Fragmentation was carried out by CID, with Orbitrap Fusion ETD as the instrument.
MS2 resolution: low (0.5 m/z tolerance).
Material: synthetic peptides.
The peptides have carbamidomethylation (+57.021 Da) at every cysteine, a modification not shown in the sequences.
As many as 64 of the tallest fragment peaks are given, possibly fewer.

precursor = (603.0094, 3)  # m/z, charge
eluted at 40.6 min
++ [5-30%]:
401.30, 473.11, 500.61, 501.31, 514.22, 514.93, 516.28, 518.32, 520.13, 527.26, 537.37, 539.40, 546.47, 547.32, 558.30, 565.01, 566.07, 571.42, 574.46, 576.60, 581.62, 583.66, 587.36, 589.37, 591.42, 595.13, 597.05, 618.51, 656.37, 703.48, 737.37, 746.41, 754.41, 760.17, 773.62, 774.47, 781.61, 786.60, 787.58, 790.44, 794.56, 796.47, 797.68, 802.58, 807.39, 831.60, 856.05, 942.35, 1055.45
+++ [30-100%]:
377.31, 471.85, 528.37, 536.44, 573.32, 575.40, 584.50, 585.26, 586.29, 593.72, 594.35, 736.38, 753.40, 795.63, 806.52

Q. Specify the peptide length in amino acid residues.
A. Length: 17 residues.

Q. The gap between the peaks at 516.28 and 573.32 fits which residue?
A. The distance between the peaks is 57.04, which fits the residue mass of glycine (G), 57.02.

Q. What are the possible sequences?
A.
#1 KWASSTILLAYGQVAAK (99%)

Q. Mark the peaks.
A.
b4 473.11
y5 516.28
b10^2+ 536.44
y6 573.32
y7 736.38
y7 iso1 737.37
b14^2+ 760.17
b15^2+ 795.63

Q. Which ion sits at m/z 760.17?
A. The signal at m/z 760.17 corresponds to b14^2+, namely the first 14 residues (KWASSTILLAYGQV), charge 2+.

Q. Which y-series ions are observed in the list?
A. y5, y6 and y7.

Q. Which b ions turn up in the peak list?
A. b4, b10, b14 and b15.